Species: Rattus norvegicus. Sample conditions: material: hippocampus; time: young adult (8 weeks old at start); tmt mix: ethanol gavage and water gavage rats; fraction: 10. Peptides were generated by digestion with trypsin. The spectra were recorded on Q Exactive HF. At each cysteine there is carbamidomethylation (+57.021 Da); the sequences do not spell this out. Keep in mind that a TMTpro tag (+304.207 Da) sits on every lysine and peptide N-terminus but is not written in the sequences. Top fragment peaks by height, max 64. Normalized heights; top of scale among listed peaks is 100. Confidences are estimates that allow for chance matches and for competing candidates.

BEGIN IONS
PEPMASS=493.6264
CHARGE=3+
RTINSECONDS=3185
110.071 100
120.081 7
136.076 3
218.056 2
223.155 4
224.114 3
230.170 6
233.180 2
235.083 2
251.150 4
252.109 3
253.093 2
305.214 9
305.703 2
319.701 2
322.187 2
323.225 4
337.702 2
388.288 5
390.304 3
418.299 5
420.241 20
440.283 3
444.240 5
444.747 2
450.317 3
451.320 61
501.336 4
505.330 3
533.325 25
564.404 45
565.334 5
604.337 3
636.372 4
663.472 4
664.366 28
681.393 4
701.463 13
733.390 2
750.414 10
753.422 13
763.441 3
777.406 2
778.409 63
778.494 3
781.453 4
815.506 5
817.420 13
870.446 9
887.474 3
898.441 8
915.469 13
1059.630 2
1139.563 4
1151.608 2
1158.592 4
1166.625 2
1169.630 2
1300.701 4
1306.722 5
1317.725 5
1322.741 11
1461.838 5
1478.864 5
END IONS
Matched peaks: 451.320 y1; 564.404 y2; 701.463 y3; 815.506 y4; 1059.630 y6; 420.241 b1; 533.325 b2; 664.366 b3; 778.409 b4; 915.469 b5; 898.441 b5-NH3; 505.330 a2; 636.372 a3; 750.414 a4; 887.474 a5; 1478.864 parent; 223.155 internal-HL-CO; 224.114 internal-NH-CO; 251.150 internal-HL; 252.109 internal-NH; 110.071 imm(H); 305.214 cleaved tag
Sequence: DLMNHLK, very strong, 99%
Modified residues: only the fixed ones; Theoretical neutral mass: 1477.8572 Da; Precursor mass error: +0.1 ppm; Intensity explained: 71%; Protein match: Tyrosine-protein kinase (Jak1, A6JRN2); Position in protein: 520-526; Protein's organism: Rattus norvegicus; Residues the ladder does not order: none